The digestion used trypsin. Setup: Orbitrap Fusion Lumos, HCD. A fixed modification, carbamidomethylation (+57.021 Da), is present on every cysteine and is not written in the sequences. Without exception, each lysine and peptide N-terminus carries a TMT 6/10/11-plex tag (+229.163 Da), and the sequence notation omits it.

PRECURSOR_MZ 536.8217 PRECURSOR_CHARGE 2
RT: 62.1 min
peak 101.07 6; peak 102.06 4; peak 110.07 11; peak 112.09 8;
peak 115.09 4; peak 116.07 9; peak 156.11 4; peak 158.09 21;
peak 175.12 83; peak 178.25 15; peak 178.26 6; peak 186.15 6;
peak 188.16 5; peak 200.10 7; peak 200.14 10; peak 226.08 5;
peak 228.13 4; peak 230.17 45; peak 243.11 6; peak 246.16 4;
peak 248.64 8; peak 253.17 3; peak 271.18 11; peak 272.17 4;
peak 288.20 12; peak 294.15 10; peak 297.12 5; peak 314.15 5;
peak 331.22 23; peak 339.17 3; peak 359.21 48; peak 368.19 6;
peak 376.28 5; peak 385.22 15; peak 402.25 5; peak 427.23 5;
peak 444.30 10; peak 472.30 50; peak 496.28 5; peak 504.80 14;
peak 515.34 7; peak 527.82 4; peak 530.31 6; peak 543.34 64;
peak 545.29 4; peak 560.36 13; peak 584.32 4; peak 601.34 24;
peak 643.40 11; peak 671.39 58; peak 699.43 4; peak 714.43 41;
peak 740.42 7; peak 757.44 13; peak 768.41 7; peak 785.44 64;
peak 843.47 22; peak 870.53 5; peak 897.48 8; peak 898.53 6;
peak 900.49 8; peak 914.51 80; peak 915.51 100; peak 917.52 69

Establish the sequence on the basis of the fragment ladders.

With m/z 536.8217 and charge 2+, the precursor has a neutral mass of 1071.629 Da.

Take water plus a proton (19.018) as the start and read the y series from the C-terminus:
y1 175.12: +156.10 = R
y2 288.20: +113.08 = L/I
y3 402.25: +114.05 = N
y4 530.31: +128.06 = Q
y5 601.34: +71.03 = A
y6 714.43: +113.09 = L/I
Delta mass, final y ion to intact peptide (MH+): 358.21 = E with the terminal +229.16

b series (read from the N-terminus; start 1.007, a proton):
b1 359.21: +358.20 = E with the terminal +229.16
b2 472.30: +113.09 = L/I
b3 543.34: +71.04 = A
b4 671.39: +128.05 = Q
b5 785.44: +114.05 = N
b6 898.53: +113.09 = L/I
Taking water and the last b ion from MH+ leaves 156.10 = R

matched_peptide = EIAQNLR; calculated_mass = 1071.624 Da. Caveat: nothing in these steps tells L from I.

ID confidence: near certain
Annotated peaks:
ion	m/z
imm. Q	101.07
imm. E	102.06
imm. R-NH3	112.09
y1-NH3	158.09
y1	175.12
internal AQ	200.10
internal NL-CO	200.14
internal NL	228.13
whole tag	230.17
internal QN	243.11
y2-NH3	271.18
y2	288.20
internal AQN	314.15
a1	331.22
b1	359.21
y3-NH3	385.22
y3	402.25
internal IAQN	427.23
a2	444.30
b2	472.30
a3	515.34
p-H2O^2+	527.82
y4	530.31
b3	543.34
y5-NH3	584.32
y5	601.34
a4	643.40
b4	671.39
y6	714.43
a5	757.44
b5-NH3	768.41
b5	785.44
a6	870.53
b6	898.53